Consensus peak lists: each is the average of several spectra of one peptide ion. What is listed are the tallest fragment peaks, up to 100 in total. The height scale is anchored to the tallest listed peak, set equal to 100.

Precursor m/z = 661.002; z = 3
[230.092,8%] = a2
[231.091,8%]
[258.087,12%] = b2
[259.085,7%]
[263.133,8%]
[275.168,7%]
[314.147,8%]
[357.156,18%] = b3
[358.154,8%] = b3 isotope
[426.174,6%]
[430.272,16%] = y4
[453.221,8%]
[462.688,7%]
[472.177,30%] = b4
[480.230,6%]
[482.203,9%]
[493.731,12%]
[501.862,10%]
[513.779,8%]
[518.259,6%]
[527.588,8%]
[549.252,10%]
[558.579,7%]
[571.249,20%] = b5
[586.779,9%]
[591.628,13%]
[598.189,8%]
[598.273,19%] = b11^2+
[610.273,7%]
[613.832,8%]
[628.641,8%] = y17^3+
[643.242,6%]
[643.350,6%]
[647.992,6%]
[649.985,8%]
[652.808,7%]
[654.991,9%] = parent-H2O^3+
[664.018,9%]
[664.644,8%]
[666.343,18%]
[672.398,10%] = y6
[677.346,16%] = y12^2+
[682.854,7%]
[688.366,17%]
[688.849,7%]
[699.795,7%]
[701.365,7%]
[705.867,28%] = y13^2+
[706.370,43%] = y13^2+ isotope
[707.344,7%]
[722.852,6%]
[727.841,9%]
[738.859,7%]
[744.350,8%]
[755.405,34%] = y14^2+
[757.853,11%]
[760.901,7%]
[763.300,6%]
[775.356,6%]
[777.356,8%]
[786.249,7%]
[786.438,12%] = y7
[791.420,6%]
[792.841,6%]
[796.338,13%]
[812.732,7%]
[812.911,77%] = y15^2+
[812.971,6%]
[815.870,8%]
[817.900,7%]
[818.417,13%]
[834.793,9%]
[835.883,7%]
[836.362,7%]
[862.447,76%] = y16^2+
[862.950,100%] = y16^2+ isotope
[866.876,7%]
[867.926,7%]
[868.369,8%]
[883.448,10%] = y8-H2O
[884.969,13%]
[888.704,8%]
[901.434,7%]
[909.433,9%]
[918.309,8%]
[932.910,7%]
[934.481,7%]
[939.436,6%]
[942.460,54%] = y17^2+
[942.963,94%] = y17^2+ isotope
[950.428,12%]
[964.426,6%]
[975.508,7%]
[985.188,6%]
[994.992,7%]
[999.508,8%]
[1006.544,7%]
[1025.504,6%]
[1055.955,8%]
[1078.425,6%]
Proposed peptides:
1) PC[Carbamidomethyl]VDVGQARPDNLEAALR, confident, 99%
Mods: carbamidomethylation on C2
Chemical formula: C82H137N27O28S
Monoisotopic mass: 1979.9847 Da
Stretches of unproven order: Q7-D11, L13-E14, A15-R18

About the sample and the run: Sampled organism(s): Zea mays. Which fragmentation method? CID.